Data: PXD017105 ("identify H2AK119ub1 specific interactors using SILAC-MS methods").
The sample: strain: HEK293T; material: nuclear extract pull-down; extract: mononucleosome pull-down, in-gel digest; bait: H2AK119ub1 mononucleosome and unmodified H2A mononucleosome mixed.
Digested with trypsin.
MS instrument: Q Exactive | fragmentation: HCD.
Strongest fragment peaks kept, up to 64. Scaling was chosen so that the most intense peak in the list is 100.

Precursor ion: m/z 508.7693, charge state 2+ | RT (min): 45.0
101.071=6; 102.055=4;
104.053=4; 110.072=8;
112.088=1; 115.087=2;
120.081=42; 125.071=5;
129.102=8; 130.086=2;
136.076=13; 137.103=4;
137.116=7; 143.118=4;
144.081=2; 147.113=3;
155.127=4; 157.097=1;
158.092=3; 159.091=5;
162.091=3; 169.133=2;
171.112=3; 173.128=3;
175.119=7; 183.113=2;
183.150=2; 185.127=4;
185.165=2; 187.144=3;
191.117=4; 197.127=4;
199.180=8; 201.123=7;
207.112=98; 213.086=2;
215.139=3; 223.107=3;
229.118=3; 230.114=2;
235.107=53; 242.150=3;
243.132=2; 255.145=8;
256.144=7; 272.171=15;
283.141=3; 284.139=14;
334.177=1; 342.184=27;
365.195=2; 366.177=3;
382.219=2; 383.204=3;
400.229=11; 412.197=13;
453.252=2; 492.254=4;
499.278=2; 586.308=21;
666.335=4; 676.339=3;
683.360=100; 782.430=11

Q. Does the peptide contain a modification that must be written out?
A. Nope.

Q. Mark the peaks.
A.
m/z 683.360: y5
m/z 207.112: a2
m/z 235.107: b2
m/z 120.081: imm F
m/z 342.184: y5++
m/z 586.308: y4
m/z 272.171: y2
m/z 284.139: internal-PW
m/z 412.197: internal-PWQ
m/z 782.430: y6
m/z 400.229: y3
m/z 255.145: y2-NH3
m/z 256.144: internal-PW-CO
m/z 175.119: y1
m/z 101.071: imm Q
m/z 159.091: imm W
m/z 197.127: internal-VP
m/z 666.335: y5-NH3
m/z 158.092: y1-NH3
m/z 383.204: y3-NH3
m/z 169.133: internal-VP-CO
m/z 382.219: y3-H2O
m/z 112.088: imm R-NH3
m/z 334.177: b3

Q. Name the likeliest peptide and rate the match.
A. SFVPWQPR
Probability: 0.99

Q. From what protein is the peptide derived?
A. DNA ligase 4 (LIG4, P49917), residues 734 to 741.